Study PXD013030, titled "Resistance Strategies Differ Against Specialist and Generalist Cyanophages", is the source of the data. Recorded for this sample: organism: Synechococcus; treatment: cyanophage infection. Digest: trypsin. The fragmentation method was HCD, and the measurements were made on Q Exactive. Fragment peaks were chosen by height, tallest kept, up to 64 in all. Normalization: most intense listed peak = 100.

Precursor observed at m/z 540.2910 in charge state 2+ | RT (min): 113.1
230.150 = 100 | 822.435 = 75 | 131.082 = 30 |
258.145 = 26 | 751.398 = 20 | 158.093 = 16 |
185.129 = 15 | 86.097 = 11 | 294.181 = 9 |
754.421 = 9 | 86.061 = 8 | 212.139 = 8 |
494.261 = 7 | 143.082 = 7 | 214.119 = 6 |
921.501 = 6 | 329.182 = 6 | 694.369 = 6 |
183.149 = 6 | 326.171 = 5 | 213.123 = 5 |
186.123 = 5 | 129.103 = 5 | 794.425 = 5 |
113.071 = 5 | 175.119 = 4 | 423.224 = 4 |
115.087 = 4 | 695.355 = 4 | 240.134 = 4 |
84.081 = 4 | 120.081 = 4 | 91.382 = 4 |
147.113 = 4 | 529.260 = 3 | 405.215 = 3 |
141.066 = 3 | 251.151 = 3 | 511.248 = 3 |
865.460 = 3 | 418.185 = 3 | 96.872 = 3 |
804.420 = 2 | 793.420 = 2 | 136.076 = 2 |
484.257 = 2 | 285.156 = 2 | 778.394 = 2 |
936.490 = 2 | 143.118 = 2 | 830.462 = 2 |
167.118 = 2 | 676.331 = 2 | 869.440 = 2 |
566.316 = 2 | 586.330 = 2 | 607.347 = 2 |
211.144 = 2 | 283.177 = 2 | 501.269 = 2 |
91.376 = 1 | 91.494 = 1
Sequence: [+57.0215]-TVAGSIAEFK - likely
Precursor neutral mass: 1078.567 Da
Identified fragments: 147.113 y1 | 294.181 y2 | 423.224 y3 | 494.261 y4 | 607.347 y5 | 751.398 y7 | 822.435 y8 | 921.501 y9 | 258.145 b2 | 329.182 b3 | 129.103 y1-H2O | 405.215 y3-H2O | 804.420 y8-H2O | 240.134 b2-H2O | 131.082 a1 | 230.150 a2 | 185.129 int(IA) | 84.081 immonium K-NH3 | 86.097 immonium L/I | 120.081 immonium F